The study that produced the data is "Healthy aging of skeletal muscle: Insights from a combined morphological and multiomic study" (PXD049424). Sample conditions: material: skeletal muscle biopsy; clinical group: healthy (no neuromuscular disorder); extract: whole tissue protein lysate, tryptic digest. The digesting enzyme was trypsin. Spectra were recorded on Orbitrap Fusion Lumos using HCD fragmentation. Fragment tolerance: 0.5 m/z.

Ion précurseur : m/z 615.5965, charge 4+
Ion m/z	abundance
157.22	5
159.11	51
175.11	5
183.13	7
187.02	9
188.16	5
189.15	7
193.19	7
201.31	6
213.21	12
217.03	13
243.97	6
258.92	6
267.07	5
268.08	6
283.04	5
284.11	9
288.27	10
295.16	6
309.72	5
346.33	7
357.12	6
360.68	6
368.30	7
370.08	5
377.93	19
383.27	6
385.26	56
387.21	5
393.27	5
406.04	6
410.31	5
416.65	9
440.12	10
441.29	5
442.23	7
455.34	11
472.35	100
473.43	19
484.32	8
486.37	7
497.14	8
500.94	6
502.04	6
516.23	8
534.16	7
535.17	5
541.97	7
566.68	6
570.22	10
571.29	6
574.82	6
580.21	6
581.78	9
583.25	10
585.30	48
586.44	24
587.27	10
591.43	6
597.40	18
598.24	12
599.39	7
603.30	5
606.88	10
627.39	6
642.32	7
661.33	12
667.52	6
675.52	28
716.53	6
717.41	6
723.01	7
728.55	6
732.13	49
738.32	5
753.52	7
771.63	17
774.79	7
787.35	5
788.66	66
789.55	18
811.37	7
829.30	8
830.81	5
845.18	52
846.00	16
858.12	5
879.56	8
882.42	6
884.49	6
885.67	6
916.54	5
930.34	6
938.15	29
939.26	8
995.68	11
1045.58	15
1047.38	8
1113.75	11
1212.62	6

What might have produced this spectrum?
1. KLEDLEEQLNHLLLWLSPIR | very high

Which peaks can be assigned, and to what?
175.11 [y1 +R]; 288.27 [y2 +I]; 385.26 [y3 +P]; 472.35 [y4 +S]; 585.30 [y5 +L]; 771.63 [y6 +W]; 884.49 [y7 +L]; 416.65 [y10^3 +HLL]; 486.37 [b4]; 728.55 [b6 +LE]; 1212.62 [b10]; 606.88 [b10^2]; 675.52 [b11^2 +H]; 732.13 [b12^2 +L]; 788.66 [b13^2 +L]; 845.18 [b14^2 +L]; 938.15 [b15^2 +W]; 455.34 [y4-17]; 159.11 [Imm-W]; 473.43 [y4 13C]; 586.44 [y5 13C]

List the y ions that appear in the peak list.
y1, y2, y3, y4, y5, y6, y7 and y10.

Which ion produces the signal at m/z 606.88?
You are looking at b10^2 at m/z 606.88, which corresponds to the first 10 residues (KLEDLEEQLN), charge 2+.